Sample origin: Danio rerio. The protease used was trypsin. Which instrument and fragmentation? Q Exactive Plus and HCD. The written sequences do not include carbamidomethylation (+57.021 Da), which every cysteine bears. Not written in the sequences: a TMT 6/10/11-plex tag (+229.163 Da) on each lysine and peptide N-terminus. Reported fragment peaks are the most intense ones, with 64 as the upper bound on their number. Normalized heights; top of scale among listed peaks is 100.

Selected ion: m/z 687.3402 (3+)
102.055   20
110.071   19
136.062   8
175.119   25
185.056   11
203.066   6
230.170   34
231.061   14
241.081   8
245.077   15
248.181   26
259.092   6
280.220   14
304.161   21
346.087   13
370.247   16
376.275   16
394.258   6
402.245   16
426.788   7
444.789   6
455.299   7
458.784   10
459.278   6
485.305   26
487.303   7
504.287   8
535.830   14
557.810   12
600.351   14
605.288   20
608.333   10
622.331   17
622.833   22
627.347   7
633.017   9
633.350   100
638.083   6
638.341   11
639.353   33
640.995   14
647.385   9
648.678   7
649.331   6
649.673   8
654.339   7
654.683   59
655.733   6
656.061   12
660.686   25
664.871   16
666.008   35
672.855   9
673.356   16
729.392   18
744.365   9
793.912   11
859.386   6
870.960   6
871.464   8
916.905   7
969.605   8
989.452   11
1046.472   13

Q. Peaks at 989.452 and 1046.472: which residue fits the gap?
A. Measured gap 57.020 versus residue mass 57.021: a match to glycine (G).

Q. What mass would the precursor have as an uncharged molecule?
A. A neutral mass of 2058.999 Da follows from (m/z − 1.00728) × 3.

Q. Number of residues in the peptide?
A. 14 residues in total.

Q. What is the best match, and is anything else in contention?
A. KM[Oxidation]S[Phospho]IGPATDATEER
Match confidence: 0.99

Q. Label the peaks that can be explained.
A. 175.119 y1; 304.161 y2; 605.288 y5; 989.452 y9; 1046.472 y10; 402.245 b3-98^2; 458.784 b4-98^2; 487.303 b5-98^2; 535.830 b6-98^2; 654.683 precursor-98^3; 666.008 precursor-64^3; 102.055 imm(E); 230.170 tag ion

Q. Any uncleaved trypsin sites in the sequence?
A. Total missed: 1 (after K1).